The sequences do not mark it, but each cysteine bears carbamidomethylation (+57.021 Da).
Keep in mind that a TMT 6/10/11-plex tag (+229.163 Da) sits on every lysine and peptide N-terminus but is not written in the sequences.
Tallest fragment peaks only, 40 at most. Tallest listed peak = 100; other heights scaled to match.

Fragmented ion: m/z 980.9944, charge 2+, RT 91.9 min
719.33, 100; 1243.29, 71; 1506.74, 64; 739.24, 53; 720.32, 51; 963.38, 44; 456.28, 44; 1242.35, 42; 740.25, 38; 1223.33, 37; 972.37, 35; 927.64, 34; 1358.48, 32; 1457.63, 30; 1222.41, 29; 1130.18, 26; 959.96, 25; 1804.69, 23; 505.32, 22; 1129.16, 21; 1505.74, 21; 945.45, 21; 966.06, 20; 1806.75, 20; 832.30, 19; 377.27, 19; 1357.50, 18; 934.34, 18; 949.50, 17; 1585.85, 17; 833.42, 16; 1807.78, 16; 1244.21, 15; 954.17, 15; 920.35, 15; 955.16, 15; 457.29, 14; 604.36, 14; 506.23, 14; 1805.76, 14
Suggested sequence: FQVDISSSEGPEPSPR 0.99
Modifications: only the fixed ones
Precursor mass error: +0.1 ppm
Intensity explained: 43%
Cleavages seen: 7 of 15
Protein's organism: Homo sapiens
Precursor neutral mass: 1959.974 Da
Fragment annotation: 377.27 is b1+, 456.28 is y4+, 457.29 is y4+ 13C, 505.32 is b2+, 604.36 is b3+, 719.33 is b4+, 720.32 is b4+ 13C, 739.24 is y7+, 832.30 is b5+, 1129.16 is y11+, 1222.41 is b9+, 1242.35 is y12+, 1357.50 is y13+, 1358.48 is b11-H2O+, 1505.74 is b12+

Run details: Sampled organism(s): Homo sapiens. Sample details: run type: fraction series; material: hiPSC-derived pancreatic endocrine cells and adult pancreatic islets (mixed in TMT pool); extract: basic pH reversed-phase peptide fraction. Digestion enzyme: trypsin. The spectra come from Orbitrap Fusion, and fragmentation was by CID. MS2 resolution: low (0.5 m/z tolerance).